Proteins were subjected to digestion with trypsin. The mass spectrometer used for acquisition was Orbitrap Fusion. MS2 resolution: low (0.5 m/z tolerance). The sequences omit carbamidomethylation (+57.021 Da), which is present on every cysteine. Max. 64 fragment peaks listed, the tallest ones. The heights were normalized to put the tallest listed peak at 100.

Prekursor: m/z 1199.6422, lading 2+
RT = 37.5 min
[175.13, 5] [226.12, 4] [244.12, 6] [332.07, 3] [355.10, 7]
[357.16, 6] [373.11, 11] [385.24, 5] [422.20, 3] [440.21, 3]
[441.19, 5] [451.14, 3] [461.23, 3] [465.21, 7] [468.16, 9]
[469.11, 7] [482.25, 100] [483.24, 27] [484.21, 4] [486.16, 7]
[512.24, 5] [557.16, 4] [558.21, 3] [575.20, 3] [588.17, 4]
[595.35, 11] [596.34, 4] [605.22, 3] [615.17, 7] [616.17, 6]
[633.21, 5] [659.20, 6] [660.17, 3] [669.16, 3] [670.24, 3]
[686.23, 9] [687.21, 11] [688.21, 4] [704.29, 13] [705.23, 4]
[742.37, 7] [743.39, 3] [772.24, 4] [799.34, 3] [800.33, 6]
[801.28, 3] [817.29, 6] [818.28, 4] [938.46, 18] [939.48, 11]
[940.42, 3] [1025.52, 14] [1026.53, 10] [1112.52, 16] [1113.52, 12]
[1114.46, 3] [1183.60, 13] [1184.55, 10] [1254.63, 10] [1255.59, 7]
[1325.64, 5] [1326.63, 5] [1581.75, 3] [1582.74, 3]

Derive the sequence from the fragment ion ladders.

With m/z 1199.6422 and charge 2+, the precursor has a neutral mass of 2397.270 Da.

y series, reading in from the C-terminus, initial value water plus a proton (19.018):
y1 175.13: +156.11 = R
y3 385.24: +210.11 = possibly L/I + P
y4 482.25: +97.01 = P
y5 595.35: +113.10 = L/I
y6 742.37: +147.02 = F
y8 938.46: +196.09 = possibly P + V
y9 1025.52: +87.06 = S
y10 1112.52: +87.00 = S
y11 1183.60: +71.08 = A
y12 1254.63: +71.03 = A
y13 1325.64: +71.01 = A
y15 1581.75: +256.11 = tentatively K/Q + K/Q
Between the last y ion and the whole peptide (MH+): 816.53 = unidentified residues

b-ion ladder, read starting at the N-terminus, from a single proton (1.007):
b2 244.12: +243.11 = possibly D + K/Q, or E + N, or G + W, or R + S
b3 373.11: +128.99 = E
b4 486.16: +113.05 = L/I
b5 633.21: +147.05 = F
b6 704.29: +71.08 = A
b7 817.29: +113.00 = L/I

That gives {243.11}ELFAL{256.11}AAASS{196.09}FLP{210.11}R; these steps do not settle the rest. Read L as L or I.

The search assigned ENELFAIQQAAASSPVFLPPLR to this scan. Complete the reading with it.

EN weighs 243.086, for the gap of 243.11.
QQ weighs 256.117, for the gap of 256.11.
PV weighs 196.121, for the gap of 196.09.
PL weighs 210.137, for the gap of 210.11.
The peptide's calculated mass is 2397.269 Da.

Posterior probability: 99%
Fragment annotation:
| m/z | ion |
|---|---|
| 482.25 | y4 |
| 483.24 | y4 isotope |
| 938.46 | y8 |
| 1112.52 | y10 |
| 1025.52 | y9 |
| 1183.60 | y11 |
| 704.29 | b6 |
| 1113.52 | y10 isotope |
| 939.48 | y8 isotope |
| 595.35 | y5 |
| 373.11 | b3 |
| 687.21 | b6-NH3 |
| 1184.55 | y11 isotope |
| 1026.53 | y9 isotope |
| 1254.63 | y12 |
| 468.16 | b4-H2O |
| 686.23 | b6-H2O |
| 355.10 | b3-H2O |
| 742.37 | y6 |
| 465.21 | y4-NH3 |
| 1255.59 | y12 isotope |
| 486.16 | b4 |
| 615.17 | b5-H2O |
| 817.29 | b7 |
| 800.33 | b7-NH3 |
| 244.12 | b2 |
| 633.21 | b5 |
| 175.13 | y1 |
| 1325.64 | y13 |
| 385.24 | y3 |
| 705.23 | b6 isotope |
| 688.21 | b6-NH3 isotope |
| 596.34 | y5 isotope |
| 818.28 | b7 isotope |
| 226.12 | b2-H2O |
| 799.34 | b7-H2O |
| 743.39 | y6 isotope |
| 1582.74 | y15 isotope |
| 801.28 | b7-NH3 isotope |
| 1581.75 | y15 |
| 605.22 | a5 |